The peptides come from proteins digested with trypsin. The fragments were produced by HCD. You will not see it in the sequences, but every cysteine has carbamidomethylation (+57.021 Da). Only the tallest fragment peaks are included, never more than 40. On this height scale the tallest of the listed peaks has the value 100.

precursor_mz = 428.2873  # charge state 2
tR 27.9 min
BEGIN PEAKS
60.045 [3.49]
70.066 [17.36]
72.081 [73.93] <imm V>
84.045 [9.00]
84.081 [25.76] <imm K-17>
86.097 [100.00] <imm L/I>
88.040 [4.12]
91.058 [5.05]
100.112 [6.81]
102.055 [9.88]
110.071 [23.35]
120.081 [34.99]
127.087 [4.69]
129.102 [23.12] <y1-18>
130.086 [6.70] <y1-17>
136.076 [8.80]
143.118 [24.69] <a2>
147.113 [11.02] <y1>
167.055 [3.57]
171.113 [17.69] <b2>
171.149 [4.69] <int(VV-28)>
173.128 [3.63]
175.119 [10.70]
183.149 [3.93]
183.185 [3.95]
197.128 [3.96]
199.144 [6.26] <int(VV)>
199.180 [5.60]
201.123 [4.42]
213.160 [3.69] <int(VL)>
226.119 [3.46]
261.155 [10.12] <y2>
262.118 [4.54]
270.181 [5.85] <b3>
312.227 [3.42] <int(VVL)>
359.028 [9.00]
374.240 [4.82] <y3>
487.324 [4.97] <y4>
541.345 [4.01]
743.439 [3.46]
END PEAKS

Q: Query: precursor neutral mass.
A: In daltons, 854.560, from (m/z − 1.00728) × 2.

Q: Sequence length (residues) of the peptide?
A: The peptide is 8 residues long.

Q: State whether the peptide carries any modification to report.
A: No, none to report.

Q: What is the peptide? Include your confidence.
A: VAVVLLNK (confidence 0.99)

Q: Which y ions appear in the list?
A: y1, y2, y3 and y4.